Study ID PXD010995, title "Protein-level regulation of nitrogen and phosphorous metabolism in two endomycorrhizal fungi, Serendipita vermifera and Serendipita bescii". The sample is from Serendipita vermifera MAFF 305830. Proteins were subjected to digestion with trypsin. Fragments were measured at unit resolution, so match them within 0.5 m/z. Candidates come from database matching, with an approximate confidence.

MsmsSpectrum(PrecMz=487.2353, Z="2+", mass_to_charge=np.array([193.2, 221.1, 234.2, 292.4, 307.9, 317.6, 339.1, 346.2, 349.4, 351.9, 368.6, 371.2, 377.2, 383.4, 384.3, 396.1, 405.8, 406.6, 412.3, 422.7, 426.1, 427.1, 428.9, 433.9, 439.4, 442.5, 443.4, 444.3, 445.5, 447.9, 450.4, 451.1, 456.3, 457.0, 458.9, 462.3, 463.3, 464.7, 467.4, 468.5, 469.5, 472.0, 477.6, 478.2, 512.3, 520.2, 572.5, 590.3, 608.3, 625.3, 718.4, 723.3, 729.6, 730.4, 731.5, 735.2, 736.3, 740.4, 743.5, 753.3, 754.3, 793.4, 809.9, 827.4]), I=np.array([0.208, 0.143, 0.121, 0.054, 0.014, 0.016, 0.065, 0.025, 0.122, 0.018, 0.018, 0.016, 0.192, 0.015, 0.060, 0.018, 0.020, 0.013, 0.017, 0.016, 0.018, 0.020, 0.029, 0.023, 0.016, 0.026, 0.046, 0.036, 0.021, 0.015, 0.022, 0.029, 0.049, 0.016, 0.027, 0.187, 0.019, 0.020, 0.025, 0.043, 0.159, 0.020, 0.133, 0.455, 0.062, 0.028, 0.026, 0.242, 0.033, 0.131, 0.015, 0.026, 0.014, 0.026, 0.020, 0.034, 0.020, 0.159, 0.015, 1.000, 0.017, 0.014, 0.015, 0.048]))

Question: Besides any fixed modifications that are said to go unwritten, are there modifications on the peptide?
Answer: No modifications to list.

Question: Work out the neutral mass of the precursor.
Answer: 972.456 Da; that is (m/z − 1.00728) times 2.

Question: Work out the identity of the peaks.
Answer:
ion	m/z
a(2)	193.2
b(2)	221.1
y(2)	234.2
y(3)	349.4
y(6)++	377.2
b(3)	384.3
y(7)++	458.9
y(4)	462.3
y(4) isotope	463.3
precursor-H2O++	478.2
b(4)	512.3
y(5)	590.3
b(5)-NH3	608.3
b(5)	625.3
b(6)-NH3	723.3
b(6)	740.4
y(6)	753.3
y(6) isotope	754.3
b(7)	827.4

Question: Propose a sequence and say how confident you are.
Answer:
1. GYYQLDSK, probability 0.99

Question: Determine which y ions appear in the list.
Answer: y2, y3, y4, y5, y6 and y7.